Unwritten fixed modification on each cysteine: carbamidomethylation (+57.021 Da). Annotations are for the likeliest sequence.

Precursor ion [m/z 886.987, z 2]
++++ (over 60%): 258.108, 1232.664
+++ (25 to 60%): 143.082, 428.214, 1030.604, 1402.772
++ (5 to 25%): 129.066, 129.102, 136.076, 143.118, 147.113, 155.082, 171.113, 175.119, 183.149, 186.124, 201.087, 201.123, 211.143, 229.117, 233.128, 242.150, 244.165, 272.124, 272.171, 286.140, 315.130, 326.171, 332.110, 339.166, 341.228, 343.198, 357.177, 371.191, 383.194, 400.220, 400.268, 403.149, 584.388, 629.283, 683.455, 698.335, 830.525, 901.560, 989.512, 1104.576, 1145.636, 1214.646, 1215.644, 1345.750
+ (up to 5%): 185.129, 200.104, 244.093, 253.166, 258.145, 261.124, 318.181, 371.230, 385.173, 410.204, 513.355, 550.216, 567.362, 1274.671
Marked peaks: y(1)+ (147.113) | y(2)+ (244.165) | y(3)+ (400.268) | y(4)+ (513.355) | y(5)+ (584.388) | y(6)+ (683.455) | y(7)+ (830.525) | y(8)+ (901.560) | y(9)+ (1030.604) | y(10)+ (1145.636) | y(11)+ (1232.664) | y(12)+ (1345.750) | y(13)+ (1402.772) | b(2)+ (143.082) | b(3)+ (258.108) | b(4)+ (371.191) | b(5)+ (428.214) | y(1)-H2O+ (129.102) | y(5)-NH3+ (567.362) | y(11)-H2O+ (1214.646) | y(11)-NH3+ (1215.644) | b(5)-H2O+ (410.204) | a(4)+ (343.198) | a(5)+ (400.220) | LG-CO internal (143.118) | LG internal (171.113) | AL internal (185.129) | EA internal (201.087) | IS internal (201.123) | DL internal (229.117) | GIS internal (258.145) | DLG internal (286.140) | AFV internal (318.181) | SDE internal (332.110) | ALR internal (341.228) | ADLG internal (357.177) | LGIS internal (371.230) | SDEA internal (403.149)
Leading candidate: AADLGISDEAFVALRPK (0.99)
PTMs: none | Molecular formula: C79H129N21O25 | Share of listed intensity explained: 77% | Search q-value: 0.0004 | Protein match: EFHB C-terminal EF-hand domain-containing protein (CHLRE_18g749947v5, A0A2K3CNK8) | Position in protein: 353-369 | Observed mass: 1771.959 Da

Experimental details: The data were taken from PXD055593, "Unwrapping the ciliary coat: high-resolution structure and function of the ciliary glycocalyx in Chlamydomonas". The sample was obtained from Chlamydomonas reinhardtii. The sample: strain: M32; genotype: wild type; material: isolated cilia. Enzyme used for proteolysis: trypsin. These are HCD spectra acquired on Q Exactive HF.